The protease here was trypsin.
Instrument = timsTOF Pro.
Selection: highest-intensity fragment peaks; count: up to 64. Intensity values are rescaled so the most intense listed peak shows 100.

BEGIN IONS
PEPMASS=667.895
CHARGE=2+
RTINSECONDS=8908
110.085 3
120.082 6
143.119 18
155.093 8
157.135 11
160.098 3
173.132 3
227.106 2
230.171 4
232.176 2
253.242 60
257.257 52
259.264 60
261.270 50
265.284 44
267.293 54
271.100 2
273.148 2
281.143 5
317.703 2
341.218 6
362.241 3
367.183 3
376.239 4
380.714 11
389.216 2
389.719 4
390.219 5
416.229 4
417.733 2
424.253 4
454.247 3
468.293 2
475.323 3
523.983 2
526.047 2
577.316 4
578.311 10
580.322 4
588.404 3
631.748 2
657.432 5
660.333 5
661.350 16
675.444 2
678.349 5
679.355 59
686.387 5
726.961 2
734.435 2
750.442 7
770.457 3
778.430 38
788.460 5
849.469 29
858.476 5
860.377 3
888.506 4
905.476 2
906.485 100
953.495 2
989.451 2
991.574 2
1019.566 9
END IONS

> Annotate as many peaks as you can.
362.241 is b1 +[TMTpro]-G, 578.311 is b3 +TD, 679.355 is b4 +T, 778.430 is b5 +V, 849.469 is b6 +A, 906.485 is b7 +G, 1019.566 is b8 +I, 661.350 is b4-H2O, 991.574 is a8, 341.218 is internal VAGI

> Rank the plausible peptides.
[TMTpro]-GTDTVAGIALI, 98%